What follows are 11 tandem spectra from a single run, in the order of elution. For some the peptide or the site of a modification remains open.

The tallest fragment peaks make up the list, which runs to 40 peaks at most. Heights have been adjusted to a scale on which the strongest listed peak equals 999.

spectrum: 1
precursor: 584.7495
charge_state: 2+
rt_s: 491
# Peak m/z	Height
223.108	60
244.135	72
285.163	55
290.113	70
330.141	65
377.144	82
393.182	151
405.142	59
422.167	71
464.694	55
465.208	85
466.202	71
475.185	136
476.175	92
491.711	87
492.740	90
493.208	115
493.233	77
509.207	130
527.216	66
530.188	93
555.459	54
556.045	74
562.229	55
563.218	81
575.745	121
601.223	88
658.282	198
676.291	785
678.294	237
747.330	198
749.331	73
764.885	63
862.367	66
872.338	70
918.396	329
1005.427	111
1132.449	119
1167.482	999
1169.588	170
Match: YSGNAPADMDK
Probability correct: 99%
Theoretical neutral mass: 1167.4866 Da
Intensity explained: 49%
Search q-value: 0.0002
Annotated peaks: a2 223.108, b3-H2O 290.113, y6-NH3 2+ 330.141, y3 393.182, b4-NH3 405.142, b4 422.167, a5 465.208, b5-H2O 475.185, b5-NH3 476.175, b5 493.208, internal PADMD 530.188, y5-NH3 562.229, parent-H2O 2+ 575.745, y6-H2O 658.282, y6 676.291, y7 747.330, y9 918.396, y10 1005.427

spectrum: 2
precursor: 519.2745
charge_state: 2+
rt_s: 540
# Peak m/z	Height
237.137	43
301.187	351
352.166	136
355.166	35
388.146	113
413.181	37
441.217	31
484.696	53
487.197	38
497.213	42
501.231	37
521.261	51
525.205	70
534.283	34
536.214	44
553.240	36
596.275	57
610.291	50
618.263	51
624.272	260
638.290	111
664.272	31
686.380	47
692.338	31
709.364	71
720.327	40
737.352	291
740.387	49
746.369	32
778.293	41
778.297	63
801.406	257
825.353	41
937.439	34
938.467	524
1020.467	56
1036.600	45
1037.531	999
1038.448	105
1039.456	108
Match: VHDSNALPGK
Probability correct: 90%
Theoretical neutral mass: 1036.5302 Da
Intensity explained: 72%
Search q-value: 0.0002
Annotated peaks: b2 237.137, y3 301.187, b3 352.166, internal DSNA 388.146, b5-NH3 536.214, b5 553.240, a6 596.275, b6 624.272, y7 686.380, a7 709.364, b7-NH3 720.327, b7 737.352, y8 801.406, y9 938.467, parent 1037.531

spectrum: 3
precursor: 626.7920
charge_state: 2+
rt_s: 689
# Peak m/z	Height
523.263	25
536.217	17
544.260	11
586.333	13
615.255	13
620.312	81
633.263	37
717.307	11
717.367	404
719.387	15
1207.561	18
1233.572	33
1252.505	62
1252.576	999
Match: C[Pyro-carbamidomethyl]TYKPPYQGR
Probability correct: 35%
Annotated peaks: y4 523.263, b4 536.217, b5-H2O 615.255, y5 620.312, b5 633.263, y6 717.367, parent 1252.576

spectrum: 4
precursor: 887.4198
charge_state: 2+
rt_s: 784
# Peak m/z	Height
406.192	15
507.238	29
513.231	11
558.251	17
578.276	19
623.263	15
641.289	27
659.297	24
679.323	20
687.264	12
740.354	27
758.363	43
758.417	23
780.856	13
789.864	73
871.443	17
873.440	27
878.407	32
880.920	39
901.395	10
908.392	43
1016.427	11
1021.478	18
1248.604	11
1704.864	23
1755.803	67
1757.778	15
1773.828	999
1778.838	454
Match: NQFC[Carbamidomethyl]HTLN[Deamidated]GSGTALPR
Probability correct: 60%
Annotated peaks: b5 687.264, y8 758.417, y9 873.440, parent-H2O 2+ 878.407, b7 901.395, b8 1016.427, parent 1773.828

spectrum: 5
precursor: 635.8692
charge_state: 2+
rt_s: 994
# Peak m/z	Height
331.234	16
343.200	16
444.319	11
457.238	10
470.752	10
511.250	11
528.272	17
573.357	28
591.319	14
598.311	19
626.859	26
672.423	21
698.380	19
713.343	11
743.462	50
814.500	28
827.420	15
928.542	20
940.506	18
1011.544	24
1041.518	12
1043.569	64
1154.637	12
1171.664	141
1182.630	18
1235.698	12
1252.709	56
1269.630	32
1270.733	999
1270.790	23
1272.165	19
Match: VKDNAAVEIAIK
Probability correct: 99%
Theoretical neutral mass: 1269.7293 Da
Intensity explained: 87%
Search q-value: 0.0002
Annotated peaks: y3 331.234, y4 444.319, b4 457.238, b9 2+ 470.752, b5-NH3 511.250, b5 528.272, y5 573.357, parent-H2O 2+ 626.859, y6 672.423, b7 698.380, y7 743.462, y8 814.500, b8 827.420, y9 928.542, b9 940.506, b10 1011.544, y10 1043.569, y11-NH3 1154.637, y11 1171.664, parent 1270.733

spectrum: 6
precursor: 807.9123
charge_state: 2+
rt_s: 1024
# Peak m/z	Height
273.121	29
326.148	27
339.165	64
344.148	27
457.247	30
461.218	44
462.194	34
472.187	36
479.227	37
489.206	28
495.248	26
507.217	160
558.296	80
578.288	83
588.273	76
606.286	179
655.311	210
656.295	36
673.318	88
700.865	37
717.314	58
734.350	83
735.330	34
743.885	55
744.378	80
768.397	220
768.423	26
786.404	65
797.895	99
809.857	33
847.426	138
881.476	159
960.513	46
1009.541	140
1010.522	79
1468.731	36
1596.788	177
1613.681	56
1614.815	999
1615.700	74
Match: AGSQYVQLLD[Dehydrated]TPANR
Probability correct: 85%
Theoretical neutral mass: 1613.8162 Da
Intensity explained: 70%
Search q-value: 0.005
Annotated peaks: b4-H2O 326.148, y4 457.247, b5-H2O 489.206, b5 507.217, y5 558.296, a6 578.288, b6-H2O 588.273, b6 606.286, y6 655.311, b7-NH3 717.314, b7 734.350, y13 2+ 743.885, y7 768.397, b8 847.426, y8 881.476, b9 960.513, y9 1009.541, y13-H2O 1468.731, parent 1614.815

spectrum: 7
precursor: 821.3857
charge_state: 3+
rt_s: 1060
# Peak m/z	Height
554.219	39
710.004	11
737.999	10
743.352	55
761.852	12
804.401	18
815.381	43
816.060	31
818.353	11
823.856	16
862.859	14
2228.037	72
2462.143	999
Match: SFTW[Dioxidation]ATEAEKEHADFYSVALK
Probability correct: 35%
Annotated peaks: b4 554.219, y19 3+ 743.352, y14 2+ 804.401, parent-H2O 3+ 815.381, b14 2+ 818.353, y19 2228.037, parent 2462.143

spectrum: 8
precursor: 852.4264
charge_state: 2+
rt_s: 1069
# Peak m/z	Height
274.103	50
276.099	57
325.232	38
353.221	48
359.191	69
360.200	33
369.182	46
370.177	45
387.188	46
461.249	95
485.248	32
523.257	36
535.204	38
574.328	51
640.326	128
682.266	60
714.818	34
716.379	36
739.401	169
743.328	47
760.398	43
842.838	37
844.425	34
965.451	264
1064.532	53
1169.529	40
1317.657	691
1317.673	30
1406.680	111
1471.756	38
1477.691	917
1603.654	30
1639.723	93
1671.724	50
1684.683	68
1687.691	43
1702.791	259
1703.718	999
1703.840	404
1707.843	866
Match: N[Deamidated]GTLPGVVPAM[Oxidation]NFGGGAK
Probability correct: 55%
Annotated peaks: b3 274.103, internal PGVV 353.221, a4 359.191, b4-H2O 369.182, b4 387.188, b6-H2O 523.257, b7 640.326, b8 739.401, y10 965.451, y11 1064.532, y14 1317.657, parent 1703.840

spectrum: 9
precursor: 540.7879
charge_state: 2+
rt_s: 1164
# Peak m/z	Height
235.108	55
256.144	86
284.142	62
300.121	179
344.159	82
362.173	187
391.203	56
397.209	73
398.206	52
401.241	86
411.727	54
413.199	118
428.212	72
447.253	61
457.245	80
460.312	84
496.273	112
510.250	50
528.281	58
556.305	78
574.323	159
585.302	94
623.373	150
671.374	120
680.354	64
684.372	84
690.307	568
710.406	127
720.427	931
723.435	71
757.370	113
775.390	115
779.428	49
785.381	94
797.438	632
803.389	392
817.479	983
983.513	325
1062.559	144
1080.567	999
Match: PWSTIVYSK
Probability correct: 99%
Theoretical neutral mass: 1079.5651 Da
Intensity explained: 35%
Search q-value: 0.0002
Annotated peaks: a2 256.144, b2 284.142, y3 397.209, internal STIV 401.241, y4 496.273, b5 585.302, b6 684.372, y6 710.406, y7-H2O 779.428, y7 797.438, y8 983.513, parent 1080.567

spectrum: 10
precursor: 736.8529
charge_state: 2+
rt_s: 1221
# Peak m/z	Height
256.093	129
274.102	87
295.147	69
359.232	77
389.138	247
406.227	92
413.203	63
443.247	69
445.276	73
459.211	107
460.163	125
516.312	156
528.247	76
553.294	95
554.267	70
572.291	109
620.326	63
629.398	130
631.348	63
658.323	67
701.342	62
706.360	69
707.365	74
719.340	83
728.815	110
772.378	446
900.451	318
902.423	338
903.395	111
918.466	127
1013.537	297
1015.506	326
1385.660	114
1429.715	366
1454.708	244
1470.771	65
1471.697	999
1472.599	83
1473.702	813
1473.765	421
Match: SADDALE[Dehydrated]C[Carbamidomethyl]IAQAVK
Probability correct: 60%
Annotated peaks: b3-H2O 256.093, b3 274.102, y4 445.276, b5 460.163, y5 516.312, y6 629.398, y8 900.451, y9 1013.537, y13 1385.660

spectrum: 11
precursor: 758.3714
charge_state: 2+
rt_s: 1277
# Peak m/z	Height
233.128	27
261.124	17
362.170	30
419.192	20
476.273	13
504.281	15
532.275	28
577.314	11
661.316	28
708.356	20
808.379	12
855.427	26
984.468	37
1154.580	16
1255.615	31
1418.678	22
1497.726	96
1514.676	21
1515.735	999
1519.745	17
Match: PYTGIEFMTSELK
Probability correct: 99%
Theoretical neutral mass: 1514.7327 Da
Intensity explained: 91%
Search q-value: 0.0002
Annotated peaks: a2 233.128, b2 261.124, b3 362.170, b4 419.192, y4 476.273, a5 504.281, b5 532.275, y5 577.314, b6 661.316, y6 708.356, b7 808.379, y7 855.427, y8 984.468, y10 1154.580, y11 1255.615, y12 1418.678, parent 1515.735

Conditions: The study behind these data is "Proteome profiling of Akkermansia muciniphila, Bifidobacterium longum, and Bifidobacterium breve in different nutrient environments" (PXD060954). Taxonomy: Akkermansia muciniphila ATCC BAA-835. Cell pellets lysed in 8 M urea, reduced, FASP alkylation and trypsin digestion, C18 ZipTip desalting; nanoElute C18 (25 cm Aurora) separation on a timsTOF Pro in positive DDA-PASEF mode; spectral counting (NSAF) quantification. Experimental condition: strain: ATCC BAA-835; treatment: monoculture; medium: BHI base medium; material: cell pellet; time: 24 h. The protease here was trypsin. Acquired on timsTOF Pro.